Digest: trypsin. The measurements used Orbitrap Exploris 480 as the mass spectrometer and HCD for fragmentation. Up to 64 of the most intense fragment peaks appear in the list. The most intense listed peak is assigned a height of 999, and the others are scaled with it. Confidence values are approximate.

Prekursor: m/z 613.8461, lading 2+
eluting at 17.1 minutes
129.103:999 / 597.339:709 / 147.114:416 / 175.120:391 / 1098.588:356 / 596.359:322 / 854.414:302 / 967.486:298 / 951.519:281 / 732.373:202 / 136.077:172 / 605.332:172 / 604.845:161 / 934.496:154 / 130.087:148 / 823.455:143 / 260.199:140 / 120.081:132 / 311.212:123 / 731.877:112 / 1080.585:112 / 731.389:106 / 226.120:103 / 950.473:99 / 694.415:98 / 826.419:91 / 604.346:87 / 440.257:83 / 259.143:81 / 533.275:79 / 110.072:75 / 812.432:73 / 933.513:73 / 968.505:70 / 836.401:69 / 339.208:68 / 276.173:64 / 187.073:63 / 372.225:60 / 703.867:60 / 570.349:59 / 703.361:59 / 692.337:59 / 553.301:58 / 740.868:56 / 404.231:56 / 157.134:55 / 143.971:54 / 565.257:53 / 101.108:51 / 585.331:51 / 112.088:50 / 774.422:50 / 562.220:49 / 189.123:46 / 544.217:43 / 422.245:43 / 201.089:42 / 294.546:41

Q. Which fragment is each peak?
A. 129.10: y1-H2O, 147.11: y1, 1098.59: y9, 854.41: b7, 967.49: b8, 951.52: y8, 136.08: Imm-Y, 605.33: parent-NH3++, 604.85: parent-H2O++, 934.50: y8-NH3, 130.09: y1-NH3, 823.46: y7, 260.20: y2, 120.08: Imm-F, 1080.59: b9, 950.47: b8-NH3, 694.42: y6, 826.42: a7, 259.14: b2-NH3, 533.28: b4, 933.51: y8-H2O, 836.40: b7-H2O, 276.17: b2, 187.07: internal EG, 404.23: b3, 101.11: a1

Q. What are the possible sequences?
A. KFQEGTYLIK
Estimated probability: 99%
Next best: -

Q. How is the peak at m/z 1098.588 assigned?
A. At m/z 1098.588 the ion is y9, which denotes the last 9 residues (FQEGTYLIK), charge 1+.

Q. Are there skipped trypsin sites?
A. Yes, 1; the enzyme did not cut after K1.

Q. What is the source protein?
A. Plasmid pRiA4b ORF-3 protein (DEACI_1634, A0A8S0W806), residues 14 to 23.